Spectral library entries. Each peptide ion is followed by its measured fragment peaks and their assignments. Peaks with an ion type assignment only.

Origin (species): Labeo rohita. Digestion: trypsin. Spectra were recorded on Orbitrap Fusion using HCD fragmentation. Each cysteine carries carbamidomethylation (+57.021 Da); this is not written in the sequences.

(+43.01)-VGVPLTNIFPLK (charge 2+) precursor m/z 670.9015
mz 115.085; height 15; ann a1
mz 129.101; height 23; ann y1-H2O
mz 143.080; height 21; ann b1
mz 147.111; height 10; ann y1
mz 200.101; height 81; ann b2
mz 271.174; height 42; ann a3
mz 299.168; height 22; ann b3
mz 357.247; height 19; ann y3
mz 487.282; height 19; ann y4-NH3
mz 504.313; height 22; ann y4
mz 521.814; height 29; ann y9^2
mz 539.314; height 18; ann PLTNI internal
mz 832.486; height 16; ann y7
mz 1042.617; height 100; ann y9
How sure: 85%